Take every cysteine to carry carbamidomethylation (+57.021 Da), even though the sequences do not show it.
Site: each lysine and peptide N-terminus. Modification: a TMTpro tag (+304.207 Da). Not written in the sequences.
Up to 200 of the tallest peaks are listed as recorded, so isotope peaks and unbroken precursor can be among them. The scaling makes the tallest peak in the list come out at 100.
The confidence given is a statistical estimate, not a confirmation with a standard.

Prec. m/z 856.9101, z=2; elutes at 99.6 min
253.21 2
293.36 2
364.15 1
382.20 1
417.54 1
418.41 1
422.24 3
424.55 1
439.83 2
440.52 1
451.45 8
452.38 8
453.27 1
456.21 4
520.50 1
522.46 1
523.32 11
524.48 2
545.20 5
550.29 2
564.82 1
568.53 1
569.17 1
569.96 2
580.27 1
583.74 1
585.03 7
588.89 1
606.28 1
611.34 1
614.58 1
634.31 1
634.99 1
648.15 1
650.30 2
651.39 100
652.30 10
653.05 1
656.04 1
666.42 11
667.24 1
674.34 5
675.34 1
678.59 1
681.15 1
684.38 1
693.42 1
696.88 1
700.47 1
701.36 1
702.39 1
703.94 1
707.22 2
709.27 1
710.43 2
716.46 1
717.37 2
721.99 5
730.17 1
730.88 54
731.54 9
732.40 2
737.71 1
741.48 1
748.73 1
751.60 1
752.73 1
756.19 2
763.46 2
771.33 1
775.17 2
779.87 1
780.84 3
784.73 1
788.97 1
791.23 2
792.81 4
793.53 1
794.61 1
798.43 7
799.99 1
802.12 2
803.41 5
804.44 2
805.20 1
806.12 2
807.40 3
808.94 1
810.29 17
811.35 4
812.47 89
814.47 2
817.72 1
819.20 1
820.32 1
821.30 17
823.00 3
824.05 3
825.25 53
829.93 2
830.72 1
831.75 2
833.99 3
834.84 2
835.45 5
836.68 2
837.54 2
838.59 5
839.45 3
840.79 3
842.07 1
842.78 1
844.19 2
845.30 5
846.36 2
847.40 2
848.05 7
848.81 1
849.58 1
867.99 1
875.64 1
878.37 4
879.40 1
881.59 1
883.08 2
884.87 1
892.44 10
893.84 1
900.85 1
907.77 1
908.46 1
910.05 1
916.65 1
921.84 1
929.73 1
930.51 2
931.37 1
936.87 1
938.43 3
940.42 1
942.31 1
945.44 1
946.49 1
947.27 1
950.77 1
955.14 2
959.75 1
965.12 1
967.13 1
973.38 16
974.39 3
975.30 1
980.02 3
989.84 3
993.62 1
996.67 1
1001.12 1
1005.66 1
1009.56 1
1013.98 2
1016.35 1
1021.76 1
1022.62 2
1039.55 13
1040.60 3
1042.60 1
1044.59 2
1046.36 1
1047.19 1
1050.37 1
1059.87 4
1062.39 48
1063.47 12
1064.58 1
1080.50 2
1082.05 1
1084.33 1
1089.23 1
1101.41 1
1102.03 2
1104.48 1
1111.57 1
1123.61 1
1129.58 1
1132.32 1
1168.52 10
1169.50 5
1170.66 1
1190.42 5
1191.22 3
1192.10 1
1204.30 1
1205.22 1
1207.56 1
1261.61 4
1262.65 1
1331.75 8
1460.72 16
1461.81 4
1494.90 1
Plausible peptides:
#1 FAQPGSFEYEYA	98%
Mods: only the fixed ones; Chemical formula: C75[13C]7H110N14[15N]2O24; Calculated monoisotopic mass: 1711.8054 Da; Backbone bonds with an ion: 8 of 11; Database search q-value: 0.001; Protein: Non-POU domain-containing octamer-binding protein (NONO, Q15233); Peptide ends: one end was not made by the enzyme
Assigned peaks:
mz,ion
523.32,b2
524.48,b2 M+1
545.20,y4
651.39,b3
652.30,b3 M+1
674.34,y5
675.34,y5 M+1
731.54,b4-NH3
732.40,b4-NH3 M+1
803.41,y6-H2O
804.44,y6-H2O M+1
821.30,y6
848.05,precursor-H2O^2+
892.44,b6
1039.55,b7
1040.60,b7 M+1
1062.39,y9
1063.47,y9 M+1
1168.52,b8
1169.50,b8 M+1
1190.42,y10
1191.22,y10 M+1
1261.61,y11
1262.65,y11 M+1
1331.75,b9
1460.72,b10
1461.81,b10 M+1

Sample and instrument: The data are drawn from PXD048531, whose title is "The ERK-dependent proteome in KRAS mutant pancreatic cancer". Organism(s): Homo sapiens. Cleavage enzyme: trypsin. MS/MS on Orbitrap Fusion Lumos, fragmentation by CID. Low-resolution MS/MS; allow 0.5 m/z on fragment masses.